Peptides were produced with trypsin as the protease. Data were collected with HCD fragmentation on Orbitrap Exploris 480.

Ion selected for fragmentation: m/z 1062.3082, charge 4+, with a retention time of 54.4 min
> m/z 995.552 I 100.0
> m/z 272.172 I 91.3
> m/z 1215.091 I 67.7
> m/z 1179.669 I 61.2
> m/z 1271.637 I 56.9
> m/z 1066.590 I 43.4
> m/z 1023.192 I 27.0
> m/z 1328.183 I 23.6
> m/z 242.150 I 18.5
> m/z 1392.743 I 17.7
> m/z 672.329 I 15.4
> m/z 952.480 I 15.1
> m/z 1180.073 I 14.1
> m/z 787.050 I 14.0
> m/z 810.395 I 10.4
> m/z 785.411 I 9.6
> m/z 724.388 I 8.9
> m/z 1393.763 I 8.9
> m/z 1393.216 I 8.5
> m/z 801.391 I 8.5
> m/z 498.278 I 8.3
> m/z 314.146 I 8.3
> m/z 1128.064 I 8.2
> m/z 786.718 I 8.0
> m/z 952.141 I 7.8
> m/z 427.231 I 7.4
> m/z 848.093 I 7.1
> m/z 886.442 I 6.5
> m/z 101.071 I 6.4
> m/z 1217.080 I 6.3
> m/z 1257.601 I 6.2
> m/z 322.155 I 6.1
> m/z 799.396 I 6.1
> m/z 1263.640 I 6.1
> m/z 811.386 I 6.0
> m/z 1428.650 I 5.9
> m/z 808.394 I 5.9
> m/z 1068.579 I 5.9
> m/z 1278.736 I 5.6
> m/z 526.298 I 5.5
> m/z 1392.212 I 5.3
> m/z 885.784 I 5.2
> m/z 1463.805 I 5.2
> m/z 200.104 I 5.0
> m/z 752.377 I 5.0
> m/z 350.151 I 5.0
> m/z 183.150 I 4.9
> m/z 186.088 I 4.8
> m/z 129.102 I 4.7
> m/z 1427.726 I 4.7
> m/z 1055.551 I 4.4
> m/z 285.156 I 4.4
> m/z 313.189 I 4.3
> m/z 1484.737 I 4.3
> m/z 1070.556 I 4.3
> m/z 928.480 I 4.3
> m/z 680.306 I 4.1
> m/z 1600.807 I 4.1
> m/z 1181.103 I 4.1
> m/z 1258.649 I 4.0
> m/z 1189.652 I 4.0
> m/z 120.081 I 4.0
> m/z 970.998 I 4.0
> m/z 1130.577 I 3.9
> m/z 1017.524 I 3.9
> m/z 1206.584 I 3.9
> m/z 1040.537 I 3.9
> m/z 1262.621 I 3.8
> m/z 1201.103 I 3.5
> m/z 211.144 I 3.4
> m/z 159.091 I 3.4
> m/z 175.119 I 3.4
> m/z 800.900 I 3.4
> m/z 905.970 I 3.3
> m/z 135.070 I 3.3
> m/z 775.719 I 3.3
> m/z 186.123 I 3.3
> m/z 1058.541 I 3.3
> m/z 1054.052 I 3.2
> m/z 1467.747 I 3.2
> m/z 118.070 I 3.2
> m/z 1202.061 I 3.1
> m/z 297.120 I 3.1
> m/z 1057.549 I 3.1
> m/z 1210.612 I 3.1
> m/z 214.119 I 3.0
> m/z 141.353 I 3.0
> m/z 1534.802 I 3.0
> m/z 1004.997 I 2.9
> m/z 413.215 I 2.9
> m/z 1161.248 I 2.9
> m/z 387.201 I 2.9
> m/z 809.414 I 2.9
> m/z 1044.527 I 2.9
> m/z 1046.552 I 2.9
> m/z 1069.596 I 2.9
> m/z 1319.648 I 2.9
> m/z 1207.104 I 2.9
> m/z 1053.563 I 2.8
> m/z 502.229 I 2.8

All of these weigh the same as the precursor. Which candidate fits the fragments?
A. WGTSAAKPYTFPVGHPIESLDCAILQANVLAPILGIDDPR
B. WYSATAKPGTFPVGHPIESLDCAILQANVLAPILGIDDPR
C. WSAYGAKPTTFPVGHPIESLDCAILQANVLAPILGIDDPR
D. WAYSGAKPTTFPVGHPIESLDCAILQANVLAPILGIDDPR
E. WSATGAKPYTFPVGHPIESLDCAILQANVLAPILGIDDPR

B, that is, WYSATAKPGTFPVGHPIESLDCAILQANVLAPILGIDDPR. b and y ion matches: 34 for A, 37 for B, 33 for C, 33 for D and 34 for E.

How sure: firm, 99%
Explained peaks: 101.071 [imm. Q] | 120.081 [imm. F] | 159.091 [imm. W] | 175.119 [y1] | 183.150 [PI-CO internal] | 186.088 [AN internal] | 186.123 [NV-CO internal] | 200.104 [QA internal] | 211.144 [PI internal] | 214.119 [NV internal] | 242.150 [LQ internal] | 272.172 [y2] | 285.156 [ANV internal] | 313.189 [LQA internal] | 314.146 [QAN internal] | 322.155 [a2] | 350.151 [b2] | 387.201 [y3] | 413.215 [QANV internal] | 427.231 [LQAN internal] | 498.278 [y9++] | 502.229 [y4] | 672.329 [y6] | 680.306 [b6] | 752.377 [b21+++] | 785.411 [y7] | 786.718 [b22+++] | 787.050 [b22+++ iso1] | 800.900 [b15++] | 808.394 [b7] | 810.395 [b23+++] | 848.093 [b24+++] | 885.784 [b25+++] | 905.970 [b17++] | 928.480 [b26+++] | 952.141 [b27+++] | 952.480 [b27+++ iso1] | 995.552 [y9] | 1004.997 [b19-H2O++] | 1023.192 [b29+++] | 1054.052 [y20++] | 1066.590 [y10] | 1070.556 [b20++] | 1128.064 [b21++] | 1179.669 [y11] | 1189.652 [y34+++] | 1206.584 [b23-NH3++] | 1210.612 [b11] | 1215.091 [b23++] | 1262.621 [b24-H2O++] | 1271.637 [b24++] | 1278.736 [y12] | 1319.648 [b25-NH3++] | 1328.183 [b25++] | 1392.212 [b26++] | 1427.726 [b27++] | 1463.805 [y14] | 1484.737 [b28++] | 1600.807 [b15]